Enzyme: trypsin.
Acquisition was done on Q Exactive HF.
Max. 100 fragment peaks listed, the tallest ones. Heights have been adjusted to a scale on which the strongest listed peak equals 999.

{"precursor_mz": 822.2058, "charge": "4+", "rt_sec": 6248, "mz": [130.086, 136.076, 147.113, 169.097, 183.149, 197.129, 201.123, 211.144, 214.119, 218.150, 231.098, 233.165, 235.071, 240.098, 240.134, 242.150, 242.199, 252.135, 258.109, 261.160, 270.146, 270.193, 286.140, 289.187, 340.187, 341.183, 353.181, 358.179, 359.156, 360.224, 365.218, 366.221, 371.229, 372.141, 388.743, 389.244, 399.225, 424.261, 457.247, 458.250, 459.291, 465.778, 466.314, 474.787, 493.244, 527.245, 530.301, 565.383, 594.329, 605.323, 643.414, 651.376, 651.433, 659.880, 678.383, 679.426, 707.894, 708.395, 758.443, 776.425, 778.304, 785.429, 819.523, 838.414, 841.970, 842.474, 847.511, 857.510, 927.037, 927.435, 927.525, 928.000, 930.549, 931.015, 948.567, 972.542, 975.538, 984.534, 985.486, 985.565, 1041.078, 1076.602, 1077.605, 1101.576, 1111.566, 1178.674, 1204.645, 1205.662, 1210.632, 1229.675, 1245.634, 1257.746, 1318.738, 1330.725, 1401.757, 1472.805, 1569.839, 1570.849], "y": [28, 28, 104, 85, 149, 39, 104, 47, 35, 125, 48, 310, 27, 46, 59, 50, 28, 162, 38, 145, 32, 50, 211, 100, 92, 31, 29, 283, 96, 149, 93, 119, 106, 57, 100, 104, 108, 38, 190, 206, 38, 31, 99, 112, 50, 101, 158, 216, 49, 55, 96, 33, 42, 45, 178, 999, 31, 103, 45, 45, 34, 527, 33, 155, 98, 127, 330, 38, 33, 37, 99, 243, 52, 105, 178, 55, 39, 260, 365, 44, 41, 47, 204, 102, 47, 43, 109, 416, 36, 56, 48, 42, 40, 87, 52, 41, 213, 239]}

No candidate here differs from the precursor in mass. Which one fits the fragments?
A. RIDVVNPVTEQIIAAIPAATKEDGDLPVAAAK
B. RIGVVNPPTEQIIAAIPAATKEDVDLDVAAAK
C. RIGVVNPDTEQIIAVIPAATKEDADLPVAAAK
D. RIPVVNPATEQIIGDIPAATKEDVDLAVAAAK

Answer: D, RIPVVNPATEQIIGDIPAATKEDVDLAVAAAK.

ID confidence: secure
Peak identities: 147.113 = y1 +K, 218.150 = y2 +A, 289.187 = y3 +A, 360.224 = y4 +A, 459.291 = y5 +V, 643.414 = y7 +LA, 758.443 = y8 +D, 857.510 = y9 +V, 972.542 = y10 +D, 1101.576 = y11 +E, 1229.675 = y12 +K, 1330.725 = y13 +T, 1401.757 = y14 +A, 1472.805 = y15 +A, 1569.839 = y16 +P, 785.429 = y16(2+), 841.970 = y17(2+) +I, 928.000 = y19(2+) +GD, 984.534 = y20(2+) +I, 1041.078 = y21(2+) +I, 270.193 = b2 +RI, 466.314 = b4 +PV, 565.383 = b5 +V, 679.426 = b6 +N, 388.743 = b7(2+) +P, 847.511 = b8 +A, 424.261 = b8(2+), 948.567 = b9 +T, 474.787 = b9(2+), 1077.605 = b10 +E, 1205.662 = b11 +Q, 1318.738 = b12 +I, 659.880 = b12(2+), 130.086 = y1-17, 201.123 = y2-17, 776.425 = y16-18(2+), 975.538 = y20-18(2+), 930.549 = b9-18, 465.778 = b9-18(2+), 530.301 = b10-18(2+), 594.329 = b11-18(2+), 242.199 = a2, 651.433 = a6, 819.523 = a8, 169.097 = internal PA, 183.149 = internal IP-28, 197.129 = internal PV, 211.144 = internal IP, 214.119 = internal VN, 231.098 = internal TE, 240.098 = internal EQ-18, 240.134 = internal PAA, 242.150 = internal QI, 252.135 = internal PAT-18, 258.109 = internal EQ, 270.146 = internal PAT, 286.140 = internal IGD, 341.183 = internal PAAT, 359.156 = internal TEQ, 399.225 = internal IIGD, 527.245 = internal PATEQ, 842.474 = y17(2+) iso1, 1570.849 = y16 iso1